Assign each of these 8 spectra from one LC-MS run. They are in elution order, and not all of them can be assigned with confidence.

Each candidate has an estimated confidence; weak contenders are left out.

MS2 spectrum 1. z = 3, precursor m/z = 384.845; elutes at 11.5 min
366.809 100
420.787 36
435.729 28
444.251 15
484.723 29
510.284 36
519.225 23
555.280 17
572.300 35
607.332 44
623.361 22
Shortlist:
1. SPPPS[Phospho]PPTHR [very likely]
Assigned peaks: y4+ = 510.284; y5+ = 607.332; y8++ = 484.723; y8-H3PO4++ = 435.729

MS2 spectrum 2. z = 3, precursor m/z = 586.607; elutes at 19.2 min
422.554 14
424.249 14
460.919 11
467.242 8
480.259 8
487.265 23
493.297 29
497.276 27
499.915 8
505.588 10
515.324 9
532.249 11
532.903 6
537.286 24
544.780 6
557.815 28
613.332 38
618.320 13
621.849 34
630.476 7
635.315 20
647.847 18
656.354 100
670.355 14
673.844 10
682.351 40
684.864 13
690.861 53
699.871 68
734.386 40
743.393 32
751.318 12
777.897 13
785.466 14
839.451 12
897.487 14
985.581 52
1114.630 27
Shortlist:
1. SSSSS[Phospho]QESLNRPLSAK [likely]
2. SSSS[Phospho]SQESLNRPLSAK [long shot]
Assigned peaks, assuming the first: y5+ = 515.324; y7+ = 785.466; y9+ = 985.581; y9++ = 493.297; y10+ = 1114.630; y10++ = 557.815; y11++ = 621.849; y11-NH3++ = 613.332; y12-H3PO4++ = 656.354; y13-H3PO4++ = 699.871; y14-H3PO4++ = 743.393

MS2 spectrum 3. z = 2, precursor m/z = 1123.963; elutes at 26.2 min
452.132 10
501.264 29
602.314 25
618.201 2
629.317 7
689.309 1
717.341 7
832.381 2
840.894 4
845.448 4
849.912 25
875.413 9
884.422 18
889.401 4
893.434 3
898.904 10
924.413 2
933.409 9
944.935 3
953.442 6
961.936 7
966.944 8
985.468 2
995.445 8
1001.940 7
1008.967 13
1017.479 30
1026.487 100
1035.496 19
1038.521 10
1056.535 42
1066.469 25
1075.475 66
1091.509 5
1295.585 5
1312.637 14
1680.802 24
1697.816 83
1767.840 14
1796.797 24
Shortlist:
1. FHS[Phospho]PSTTWS[Phospho]PNKDTPQEK [likely]
2. FHS[Phospho]PS[Phospho]TTWSPNKDTPQEK [long shot]
3. FHS[Phospho]PSTT[Phospho]WSPNKDTPQEK [long shot]
Assigned peaks, assuming the first: y4+ = 501.264; y5+ = 602.314; y6+ = 717.341; y7+ = 845.448; y9+ = 1056.535; b3+ = 452.132; y9-H2O+ = 1038.521; y15-H3PO4+ = 1697.816; y15-H2O++ = 889.401; b5-H2O+ = 618.201

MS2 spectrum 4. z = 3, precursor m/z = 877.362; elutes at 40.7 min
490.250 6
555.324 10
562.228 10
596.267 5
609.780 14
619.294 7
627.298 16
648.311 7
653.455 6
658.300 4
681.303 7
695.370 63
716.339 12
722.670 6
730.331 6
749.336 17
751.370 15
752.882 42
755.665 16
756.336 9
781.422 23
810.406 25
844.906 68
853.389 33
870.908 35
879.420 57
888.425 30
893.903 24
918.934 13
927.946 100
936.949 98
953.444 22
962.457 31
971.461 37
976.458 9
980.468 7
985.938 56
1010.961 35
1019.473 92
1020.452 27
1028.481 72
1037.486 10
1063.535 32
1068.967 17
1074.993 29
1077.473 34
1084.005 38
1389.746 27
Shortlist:
1. SYQNS[Phospho]PSS[Phospho]DDGIRPLPEYSTEK [very likely]
Assigned peaks: y5+ = 627.298; y6+ = 756.336; y7+ = 853.389; y9+ = 1063.535; y12+ = 1389.746; y12++ = 695.370; y13++ = 752.882; y14++ = 810.406; y15++ = 893.903; y17++ = 985.938; y15-H3PO4++ = 844.906; y16-H3PO4++ = 888.425; y17-H3PO4++ = 936.949; y18-H3PO4++ = 1020.452; y19-H3PO4++ = 1077.473; b5-H3PO4+ = 562.228

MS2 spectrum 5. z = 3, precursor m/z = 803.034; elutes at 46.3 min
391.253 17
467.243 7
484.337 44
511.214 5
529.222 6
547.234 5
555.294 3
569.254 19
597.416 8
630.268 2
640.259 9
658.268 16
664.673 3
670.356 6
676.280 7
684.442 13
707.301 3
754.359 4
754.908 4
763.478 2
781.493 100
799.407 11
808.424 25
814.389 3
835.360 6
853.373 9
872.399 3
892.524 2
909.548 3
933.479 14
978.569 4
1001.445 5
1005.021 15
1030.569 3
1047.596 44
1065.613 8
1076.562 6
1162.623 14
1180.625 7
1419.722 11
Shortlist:
1. SGTAETEPVEQDSS[Phospho]QPSLPLVR [likely]
2. SGTAETEPVEQDS[Phospho]SQPSLPLVR [long shot]
Assigned peaks, assuming the first: y5+ = 597.416; y6+ = 684.442; y7+ = 781.493; y7++ = 391.253; y8+ = 909.548; y9+ = 1076.562; b6+ = 547.234; b7+ = 676.280; b9+ = 872.399; b10+ = 1001.445; y7-H2O+ = 763.478; y8-NH3+ = 892.524; y9-H3PO4+ = 978.569; y10-H3PO4+ = 1065.613; y11-H3PO4+ = 1180.625; b6-H2O+ = 529.222; b7-H2O+ = 658.268; int PVEQD = 569.254

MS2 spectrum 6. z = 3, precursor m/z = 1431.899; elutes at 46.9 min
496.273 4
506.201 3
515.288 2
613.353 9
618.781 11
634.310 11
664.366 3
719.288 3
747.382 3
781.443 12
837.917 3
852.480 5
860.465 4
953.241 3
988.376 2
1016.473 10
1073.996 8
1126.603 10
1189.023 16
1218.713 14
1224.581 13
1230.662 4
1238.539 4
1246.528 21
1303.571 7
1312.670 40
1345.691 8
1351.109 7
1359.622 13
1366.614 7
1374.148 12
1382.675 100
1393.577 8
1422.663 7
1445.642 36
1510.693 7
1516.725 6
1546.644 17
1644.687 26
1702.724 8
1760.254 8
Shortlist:
1. M[Oxidation]ES[Phospho]EGGADDSAEEGDLLDDDDNEDRGDDQLELIKDDEK [toss-up]
2. M[Oxidation]ESEGGADDS[Phospho]AEEGDLLDDDDNEDRGDDQLELIKDDEK [toss-up]
Assigned peaks, assuming the first: y4+ = 506.201; y5+ = 634.310; y6+ = 747.382; y7+ = 860.465; y10+ = 1230.662; y11+ = 1345.691; y17++ = 1016.473; y18++ = 1073.996; y20++ = 1189.023; y21++ = 1246.528; y23++ = 1359.622; y25++ = 1445.642; y23-NH3++ = 1351.109; y29-H2O++ = 1644.687; y30-NH3++ = 1702.724; y31-NH3++ = 1760.254

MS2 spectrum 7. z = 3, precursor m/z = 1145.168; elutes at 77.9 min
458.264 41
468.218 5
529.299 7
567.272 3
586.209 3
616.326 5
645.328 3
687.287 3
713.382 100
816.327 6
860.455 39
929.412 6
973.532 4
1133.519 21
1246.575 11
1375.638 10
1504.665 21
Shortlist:
1. IGFPETTEEELEEIASENS[Phospho]DC[Carbamidomethyl]IFPSAPDVK [toss-up]
2. IGFPETTEEELEEIAS[Phospho]ENSDC[Carbamidomethyl]IFPSAPDVK [long shot]
Assigned peaks, assuming the first: y4+ = 458.264; y5+ = 529.299; y6+ = 616.326; y7+ = 713.382; y8+ = 860.455; y9+ = 973.532; b6+ = 645.328; b10+ = 1133.519; b11+ = 1246.575; b12+ = 1375.638; b13+ = 1504.665; int PETTEE = 687.287

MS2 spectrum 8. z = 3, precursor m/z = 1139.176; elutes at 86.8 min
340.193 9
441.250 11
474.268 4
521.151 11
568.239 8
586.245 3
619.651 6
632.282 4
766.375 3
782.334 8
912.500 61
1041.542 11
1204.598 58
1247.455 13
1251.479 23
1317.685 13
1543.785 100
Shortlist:
1. GSDS[Phospho]PAADVEIEYVTEEPEIYEPNFIFFK [likely]
2. GS[Phospho]DSPAADVEIEYVTEEPEIYEPNFIFFK [long shot]
Assigned peaks, assuming the first: y3+ = 441.250; y7+ = 912.500; y8+ = 1041.542; y9+ = 1204.598; y10+ = 1317.685; y12+ = 1543.785; b12+ = 1251.479; b7-H3PO4+ = 568.239; b9-H3PO4+ = 782.334

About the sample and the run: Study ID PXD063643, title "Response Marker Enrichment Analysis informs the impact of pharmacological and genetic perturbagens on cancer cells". The sample under study is from Homo sapiens. Sample conditions: strain: P31/FUJ; material: acute myeloid leukaemia cell line cells; health: acute myeloid leukaemia; treatment: cytarabine; dose: 2 µM; time: 24 h; extract: phosphopeptide enrichment (TiO2). The proteins underwent trypsin digestion. The mass spectrometer used for acquisition was Q Exactive.